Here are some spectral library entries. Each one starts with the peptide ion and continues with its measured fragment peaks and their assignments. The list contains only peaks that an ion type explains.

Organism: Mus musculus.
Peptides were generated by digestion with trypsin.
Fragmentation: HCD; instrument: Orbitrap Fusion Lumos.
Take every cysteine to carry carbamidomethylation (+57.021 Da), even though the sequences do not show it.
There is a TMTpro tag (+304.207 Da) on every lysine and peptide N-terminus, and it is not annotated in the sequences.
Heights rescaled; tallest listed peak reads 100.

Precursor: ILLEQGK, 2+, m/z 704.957
227.18 3 int(LL)
305.21 36 intact tag
390.30 41 a1
418.30 100 b1
451.32 23 y1
503.39 5 a2
508.34 48 y2
531.38 72 b2
616.47 6 a3
618.39 4 y3-18
619.37 13 y3-17
636.40 41 y3
644.47 44 b3
695.95 6 parent-18^2
696.44 5 parent-17^2
745.52 6 a4
747.43 10 y4-18
765.44 45 y4
773.51 48 b4
873.58 4 a5
878.53 40 y5
901.57 29 b5
958.59 12 b6
991.61 57 y6
Estimated confidence: very high

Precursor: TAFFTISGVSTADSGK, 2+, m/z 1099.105
120.08 11 imm F
305.21 44 intact tag
378.27 19 a1
396.19 4 int(FFT)
406.26 100 b1
449.30 17 a2
451.32 35 y1
459.29 17 b2-18
467.23 6 int(AFFT)
477.30 87 b2
508.34 46 y2
595.37 90 y3
624.37 97 b3
710.40 32 y4
743.44 26 a4
771.44 71 b4
781.44 29 y5
844.49 9 a5
854.47 36 b5-18
872.49 73 b5
882.49 19 y6
957.58 9 a6
967.56 21 b6-18
969.52 50 y7
985.57 23 b6
1054.59 5 b7-18
1068.58 6 y8
1072.60 19 b7
1111.61 12 b8-18
1125.61 24 y9
1129.62 12 b8
1130.63 13 b8 M+1
1194.62 4 y10-18
1200.69 5 a9
1201.70 7 a9 M+1
1212.64 31 y10
1228.69 15 b9
1229.69 15 b9 M+1
1315.72 4 b10
1325.73 5 y11
1326.73 7 y11 M+1
1426.77 8 y12
1602.83 4 b13
Estimated confidence: very high

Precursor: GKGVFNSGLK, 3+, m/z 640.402
120.08 11 imm F
305.21 45 intact tag
362.24 14 b1
397.77 10 b2^2
426.28 20 b3^2
451.32 100 y1
475.82 54 b4^2
549.35 24 b5^2
564.40 16 y2
606.38 43 b6^2
621.43 46 y3
634.40 13 parent-18^3
634.73 27 parent-17^3
649.89 18 b7^2
678.40 37 b8^2
708.46 52 y4
734.94 24 b9^2
822.50 49 y5
950.63 17 b4
969.57 52 y6
1051.61 10 y7-17
1097.70 9 b5
1125.66 26 y8
1211.74 12 b6
Estimated confidence: very high

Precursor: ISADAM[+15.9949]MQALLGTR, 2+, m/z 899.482
158.09 9 y1-17
175.12 36 y1
259.14 12 y2-17
305.21 47 intact tag
316.16 12 y3-17
333.19 17 y3
390.30 51 a1
418.30 83 b1
429.25 8 y4-17
446.27 15 y4
505.33 21 b2
559.36 9 y5
576.37 11 b3
630.39 13 y6
663.40 12 a4
691.40 48 b4
758.45 9 y7
762.43 30 b5
845.47 18 b6-64
867.48 41 parent-64^2
889.49 18 y8
909.47 12 b6
972.53 9 y9-64
1043.57 89 y10-64
1044.57 100 y10-64 M+1
1107.57 8 y10
1158.59 12 y11-64
1159.60 16 y11-64 M+1
1229.64 14 y12-64
1230.64 17 y12-64 M+1
1316.66 38 y13-64
Estimated confidence: very high